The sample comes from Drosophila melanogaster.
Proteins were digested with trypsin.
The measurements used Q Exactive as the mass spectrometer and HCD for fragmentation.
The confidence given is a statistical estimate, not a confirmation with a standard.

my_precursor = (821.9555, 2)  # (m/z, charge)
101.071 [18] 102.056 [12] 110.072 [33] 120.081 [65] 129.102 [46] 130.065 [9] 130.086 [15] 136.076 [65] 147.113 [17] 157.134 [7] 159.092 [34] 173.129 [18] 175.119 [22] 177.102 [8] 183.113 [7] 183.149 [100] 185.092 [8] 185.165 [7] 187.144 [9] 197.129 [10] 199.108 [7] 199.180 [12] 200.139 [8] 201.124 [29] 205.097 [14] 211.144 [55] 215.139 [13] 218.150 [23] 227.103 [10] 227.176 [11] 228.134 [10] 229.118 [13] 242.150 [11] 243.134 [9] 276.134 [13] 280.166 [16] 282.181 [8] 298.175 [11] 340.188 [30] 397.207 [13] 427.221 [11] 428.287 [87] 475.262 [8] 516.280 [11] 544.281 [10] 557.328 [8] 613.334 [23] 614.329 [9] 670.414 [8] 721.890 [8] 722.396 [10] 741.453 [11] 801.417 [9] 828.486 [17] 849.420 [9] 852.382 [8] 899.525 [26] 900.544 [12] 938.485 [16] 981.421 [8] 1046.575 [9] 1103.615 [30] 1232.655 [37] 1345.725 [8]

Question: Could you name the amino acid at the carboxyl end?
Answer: Lysine, written K.

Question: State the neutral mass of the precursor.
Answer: In daltons, 1641.896, from (m/z − 1.00728) × 2.

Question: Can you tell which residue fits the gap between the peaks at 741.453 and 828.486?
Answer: Here the gap is 87.033, a match for serine (S) with its residue mass of 87.032.

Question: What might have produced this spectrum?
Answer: ISPIEGFASALEPLAK [very strong, 99%]

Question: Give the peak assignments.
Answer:
428.29,y4
120.08,immonium F
129.10,y1-H2O
1232.66,y12
1103.62,y11
340.19,int. PIE
201.12,b2
899.53,y9
218.15,y2
173.13,a2
147.11,y1
828.49,y8
280.17,b3-H2O
130.09,y1-NH3
276.13,int. GFA
397.21,int. PIEG
102.06,immonium E
298.18,b3
741.45,y7
427.22,int. SPIE
544.28,int. PIEGF
722.40,y14++ isotope
1046.58,y10
557.33,y5
670.41,y6
721.89,y14++
1345.73,y13
200.14,y2-H2O
282.18,int. PLA
183.11,b2-H2O

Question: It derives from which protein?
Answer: Fatty acid synthase (FASN1, B7Z001), residues 2290 to 2305.